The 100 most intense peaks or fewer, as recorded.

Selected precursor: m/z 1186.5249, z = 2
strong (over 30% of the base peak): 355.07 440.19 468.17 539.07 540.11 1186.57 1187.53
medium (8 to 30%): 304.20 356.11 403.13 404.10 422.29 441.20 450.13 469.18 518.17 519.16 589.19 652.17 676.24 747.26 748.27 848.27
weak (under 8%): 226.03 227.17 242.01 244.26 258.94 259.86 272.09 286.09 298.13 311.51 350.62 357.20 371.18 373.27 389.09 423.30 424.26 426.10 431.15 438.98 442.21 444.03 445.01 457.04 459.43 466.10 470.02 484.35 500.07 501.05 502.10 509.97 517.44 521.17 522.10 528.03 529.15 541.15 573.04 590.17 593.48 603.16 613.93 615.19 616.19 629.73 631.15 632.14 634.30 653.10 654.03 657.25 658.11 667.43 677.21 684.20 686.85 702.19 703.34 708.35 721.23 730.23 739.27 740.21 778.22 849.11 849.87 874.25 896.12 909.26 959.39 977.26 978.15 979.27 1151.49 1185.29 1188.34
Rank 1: [Gln->pyro-Glu]-QADGLALSGDEEPEETASADVER
Posterior probability: 99%
Modifications: cyclisation to pyroglutamate on the N-terminus
Formula: C96H150N26O44
Precursor error: +2.2 ppm
Bond coverage: 13 of 22
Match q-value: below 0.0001
Protein match: DNA-directed RNA polymerase subunit beta (rpoB, P37870)
Species: Bacillus subtilis
Observed mass: 2371.035 Da
Assigned peaks: 286.09 -> y2-18 | 298.13 -> b3 | 304.20 -> y2 | 355.07 -> b4 | 403.13 -> y3 | 404.10 -> y3 isotope | 440.19 -> a5 | 450.13 -> b5-18 | 468.17 -> b5 | 469.18 -> b5 isotope | 500.07 -> y4-18 | 518.17 -> y4 | 521.17 -> b6-18 | 539.07 -> b6 | 540.11 -> b6 isotope | 589.19 -> y5 | 590.17 -> y5 isotope | 634.30 -> b7-18 | 652.17 -> b7 | 653.10 -> b7 isotope | 676.24 -> y6 | 677.21 -> y6 isotope | 730.23 -> y7-17 | 739.27 -> b8 | 747.26 -> y7 | 778.22 -> b9-18 | 848.27 -> y8 | 849.11 -> y8 isotope

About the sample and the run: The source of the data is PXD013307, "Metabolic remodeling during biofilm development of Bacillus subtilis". Source species: Bacillus subtilis subsp. subtilis NCIB 3610 = ATCC 6051 = DSM 10. Sample conditions: strain: NCIB 3610; material: pellicle biofilm cells; time: 32 h. Cleaved with trypsin. Fragment ions were generated by HCD. Fragment masses are of low resolution, good to about 0.5 m/z.